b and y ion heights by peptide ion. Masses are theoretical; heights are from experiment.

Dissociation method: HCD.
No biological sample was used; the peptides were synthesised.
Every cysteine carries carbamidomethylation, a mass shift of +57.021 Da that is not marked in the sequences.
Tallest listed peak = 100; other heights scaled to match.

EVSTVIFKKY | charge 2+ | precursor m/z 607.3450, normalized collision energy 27
```
182.081	14 [y(1)+]
229.118	40 [b(2)+]
310.176	33 [y(2)+]
316.150	6 [b(3)+]
399.250	5 [y(6)++]
417.198	7 [b(4)+]
438.271	23 [y(3)+]
449.773	9 [y(7)++]
493.289	51 [y(8)++]
516.266	12 [b(5)+]
516.808	11 [b(9)++]
542.824	16 [y(9)++]
585.340	44 [y(4)+]
629.350	5 [b(6)+]
698.424	61 [y(5)+]
797.492	30 [y(6)+]
898.540	23 [y(7)+]
904.514	1 [b(8)+]
985.572	100 [y(8)+]
1032.609	6 [b(9)+]
1084.640	2 [y(9)+]
```

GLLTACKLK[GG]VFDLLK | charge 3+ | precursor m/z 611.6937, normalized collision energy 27
```
147.113	7 [y(1)+]
171.113	16 [b(2)+]
187.144	4 [y(3)++]
260.197	4 [y(2)+]
284.197	10 [b(3)+]
373.281	5 [y(3)+]
385.245	6 [b(4)+]
456.282	1 [b(5)+]
488.308	2 [y(4)+]
488.795	3 [y(7)++]
545.337	1 [y(8)++]
550.318	1 [b(9)++]
609.384	3 [y(9)++]
635.376	6 [y(5)+]
689.400	24 [y(10)++]
724.918	49 [y(11)++]
734.445	7 [y(6)+]
775.442	100 [y(12)++]
831.984	53 [y(13)++]
976.583	3 [y(7)+]
1089.667	2 [y(8)+]
```

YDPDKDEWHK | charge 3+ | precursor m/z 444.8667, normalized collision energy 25
```
147.113	3 [y(1)+]
279.098	20 [b(2)+]
284.172	1 [y(2)+]
421.711	3 [y(6)++]
470.251	1 [y(3)+]
479.225	3 [y(7)++]
527.751	100 [y(8)++]
585.265	16 [y(9)++]
599.294	2 [y(4)+]
714.321	3 [y(5)+]
842.416	3 [y(6)+]
957.442	2 [y(7)+]
```